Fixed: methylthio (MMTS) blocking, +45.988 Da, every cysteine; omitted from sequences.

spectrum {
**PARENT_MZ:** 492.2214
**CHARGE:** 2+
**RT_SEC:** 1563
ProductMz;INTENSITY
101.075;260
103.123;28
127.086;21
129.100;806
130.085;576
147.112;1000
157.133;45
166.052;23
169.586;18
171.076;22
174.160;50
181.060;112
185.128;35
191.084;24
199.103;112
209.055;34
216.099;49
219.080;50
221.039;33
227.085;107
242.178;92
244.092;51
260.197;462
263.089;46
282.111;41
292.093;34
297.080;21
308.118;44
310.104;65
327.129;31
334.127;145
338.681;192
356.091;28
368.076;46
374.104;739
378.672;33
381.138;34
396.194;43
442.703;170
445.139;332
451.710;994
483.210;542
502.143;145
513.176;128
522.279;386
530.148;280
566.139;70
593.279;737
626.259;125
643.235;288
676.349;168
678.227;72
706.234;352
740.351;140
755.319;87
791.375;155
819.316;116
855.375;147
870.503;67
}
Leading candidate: QDM(+15.99)ACLLK
Match confidence: 99%
Lower-ranked matches: n/a
Mods: oxidation on M3 | Chemical formula: C39H70N10O13S3 | Explained intensity: 51% | Residues whose order the peaks leave open: M3-A4, C5-L6
Fragment annotation:
130.085  y1-17
147.112  y1
191.084  int(M(+15.99)A-28)
216.099  a2
219.080  int(M(+15.99)A)
221.039  int(AC)
244.092  b2
260.197  y2
263.089  int(CL)
327.129  b3-64
334.127  int(ACL)
368.076  int(M(+15.99)AC)
374.104  b3-17
445.139  b4-17
483.210  precursor-18^2+
522.279  y4
676.349  y6-64
706.234  b6-18
740.351  y6
791.375  y7-64
819.316  b7-18
855.375  y7

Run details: Origin (species): Saccharomyces cerevisiae. The study compares the probiotic properties of two Saccharomyces cerevisiae strains with a commercial probiotic yeast (S. boulardii) and characterises their extracellular vesicles. The vesicles were isolated by multistep filtration and their protein cargo was profiled by LC-MS/MS to find extracellular vesicle marker proteins. Experimental condition: material: extracellular vesicles. The digesting enzyme was trypsin. The data come from Q Exactive.